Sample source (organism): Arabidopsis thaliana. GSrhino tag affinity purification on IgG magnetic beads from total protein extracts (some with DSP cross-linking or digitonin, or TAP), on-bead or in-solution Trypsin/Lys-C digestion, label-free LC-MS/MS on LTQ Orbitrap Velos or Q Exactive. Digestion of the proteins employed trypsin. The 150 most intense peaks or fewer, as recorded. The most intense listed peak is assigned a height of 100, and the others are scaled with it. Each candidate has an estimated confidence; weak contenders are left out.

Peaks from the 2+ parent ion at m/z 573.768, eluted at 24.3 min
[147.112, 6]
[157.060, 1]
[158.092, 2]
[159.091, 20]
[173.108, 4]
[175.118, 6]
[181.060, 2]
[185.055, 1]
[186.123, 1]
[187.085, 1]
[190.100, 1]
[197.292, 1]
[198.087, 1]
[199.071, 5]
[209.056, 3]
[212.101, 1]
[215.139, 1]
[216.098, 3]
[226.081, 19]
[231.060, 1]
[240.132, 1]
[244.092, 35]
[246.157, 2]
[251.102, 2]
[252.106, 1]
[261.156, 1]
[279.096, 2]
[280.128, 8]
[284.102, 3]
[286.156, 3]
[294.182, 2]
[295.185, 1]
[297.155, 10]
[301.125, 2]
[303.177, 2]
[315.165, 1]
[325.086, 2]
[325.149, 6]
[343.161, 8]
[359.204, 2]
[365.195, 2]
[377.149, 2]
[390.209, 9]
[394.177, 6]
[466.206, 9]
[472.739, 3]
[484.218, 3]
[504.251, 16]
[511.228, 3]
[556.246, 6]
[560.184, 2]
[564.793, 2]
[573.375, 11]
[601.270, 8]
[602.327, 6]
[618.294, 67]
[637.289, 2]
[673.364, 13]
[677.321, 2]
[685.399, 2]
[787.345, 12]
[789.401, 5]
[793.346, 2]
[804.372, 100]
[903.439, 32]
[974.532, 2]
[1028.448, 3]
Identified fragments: 175.118 -> y1 | 246.157 -> y2 | 303.177 -> y3 | 390.209 -> y4 | 504.251 -> y5 | 618.294 -> y6 | 804.372 -> y7 | 903.439 -> y8 | 244.092 -> b2 | 343.161 -> b3 | 158.092 -> y1-NH3 | 601.270 -> y6-NH3 | 787.345 -> y7-NH3 | 394.177 -> y7-NH3++ | 226.081 -> b2-H2O | 325.149 -> b3-H2O | 511.228 -> b4-H2O | 216.098 -> a2 | 315.165 -> a3 | 286.156 -> internal VW | 159.091 -> immonium W
Possible sequences:
1. ENVWNNSGAR (99%)
Elemental formula: C47H71N17O17; Theoretical neutral mass: 1145.5214 Da; Matched intensity: 71%; Order taken from the database: E1-N2